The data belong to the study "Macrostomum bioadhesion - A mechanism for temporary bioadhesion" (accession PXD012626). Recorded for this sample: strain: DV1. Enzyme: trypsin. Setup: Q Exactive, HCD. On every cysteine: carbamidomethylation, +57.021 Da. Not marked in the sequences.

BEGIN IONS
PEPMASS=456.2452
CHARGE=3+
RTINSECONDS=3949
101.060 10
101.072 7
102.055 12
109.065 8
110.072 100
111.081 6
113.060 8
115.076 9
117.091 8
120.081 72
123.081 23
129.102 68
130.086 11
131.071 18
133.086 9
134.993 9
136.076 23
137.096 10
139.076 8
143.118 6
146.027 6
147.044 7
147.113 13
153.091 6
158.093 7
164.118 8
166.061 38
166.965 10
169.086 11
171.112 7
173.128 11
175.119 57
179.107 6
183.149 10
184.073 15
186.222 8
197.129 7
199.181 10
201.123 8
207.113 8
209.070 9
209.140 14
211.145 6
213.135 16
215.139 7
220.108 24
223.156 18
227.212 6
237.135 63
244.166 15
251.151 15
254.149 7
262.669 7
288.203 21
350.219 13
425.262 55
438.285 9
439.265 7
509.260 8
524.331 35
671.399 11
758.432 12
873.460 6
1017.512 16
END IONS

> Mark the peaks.
- 110.072: imm. H
- 120.081: imm. F
- 237.135: b2
- 175.119: y1
- 425.262: y3
- 524.331: y4
- 288.203: y2
- 223.156: int HI-CO
- 1017.512: y9
- 213.135: y3(2+)
- 251.151: int HI
- 209.140: a2
- 350.219: b3
- 758.432: y6
- 671.399: y5
- 509.260: y9(2+)
- 171.112: int IG
- 158.093: y1-NH3
- 262.669: y4(2+)
- 873.460: y7
- 143.118: int IG-CO

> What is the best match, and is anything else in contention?
VHIGSDSFVHIR
How sure: 99%
Next best: none found

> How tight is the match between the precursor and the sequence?
The calculated value is m/z 456.2457, and the resulting error is -1.1 ppm.

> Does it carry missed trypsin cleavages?
No site was missed.

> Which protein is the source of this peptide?
Cystatin domain-containing protein (BOX15_Mlig014280g2, A0A267E0R7), residues 64 to 75 (shared; other genes: 1).

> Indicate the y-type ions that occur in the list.
y1, y2, y3, y4, y5, y6, y7 and y9.